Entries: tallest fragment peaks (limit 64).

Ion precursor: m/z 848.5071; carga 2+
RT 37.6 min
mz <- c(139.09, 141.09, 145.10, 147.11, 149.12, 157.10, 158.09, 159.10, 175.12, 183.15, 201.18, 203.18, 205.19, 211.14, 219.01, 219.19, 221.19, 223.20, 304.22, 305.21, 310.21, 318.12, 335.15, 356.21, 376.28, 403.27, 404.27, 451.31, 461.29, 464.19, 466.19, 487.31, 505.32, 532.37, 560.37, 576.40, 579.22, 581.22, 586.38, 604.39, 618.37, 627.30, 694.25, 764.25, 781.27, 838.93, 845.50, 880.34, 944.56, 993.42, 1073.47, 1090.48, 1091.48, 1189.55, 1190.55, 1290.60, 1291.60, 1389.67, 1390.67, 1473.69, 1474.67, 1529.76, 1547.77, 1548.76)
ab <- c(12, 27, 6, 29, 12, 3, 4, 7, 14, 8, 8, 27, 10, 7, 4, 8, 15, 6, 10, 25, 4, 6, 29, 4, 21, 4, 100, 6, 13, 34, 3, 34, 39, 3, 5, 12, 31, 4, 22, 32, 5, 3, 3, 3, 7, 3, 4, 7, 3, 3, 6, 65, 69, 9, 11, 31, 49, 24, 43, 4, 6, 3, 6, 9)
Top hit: (+304.21)-VVDGVAVVSDK(+304.21)
Certainty: 90%
Also possible: none found
PTMs: an iTRAQ 8-plex tag on the N-terminus and an iTRAQ 8-plex tag on K11 | Formula: C61[13C]14H130N18[15N]2O23 | Theoretical neutral mass: 1695.0028 Da | Bonds covered: 5 of 10 | Protein: Sodium/glucose cotransporter 4 (C7M84_022026, A0A423UBD4) | Position in protein: 565-575 | Measured neutral mass: 1695.000 Da
Peak annotations: 376.28 is a1, 404.27 is b1, 451.31 is y1, 618.37 is b3, 845.50 is b6, 944.56 is b7
Likely also present: (+304.21)-VTVPIVSDDEC(+57.02)R/2 at m/z 847.44, with 175.12 is y1, 335.15 is y2, 464.19 is y3, 505.32 is b2, 579.22 is y4, 604.39 is b3, 694.25 is y5, 781.27 is y6, 880.34 is y7, 993.42 is y8, 1090.48 is y9, 1189.55 is y10

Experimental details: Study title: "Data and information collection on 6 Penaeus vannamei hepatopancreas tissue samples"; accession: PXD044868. Species: Penaeus vannamei. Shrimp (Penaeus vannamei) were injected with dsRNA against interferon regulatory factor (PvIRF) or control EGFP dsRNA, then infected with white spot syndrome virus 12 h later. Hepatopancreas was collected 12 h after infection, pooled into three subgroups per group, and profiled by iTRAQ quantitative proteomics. The sample: material: hepatopancreas; treatment: white spot syndrome virus infection; time: 12 h post infection. Peptides were produced with trypsin as the protease. Recorded on Q Exactive HF.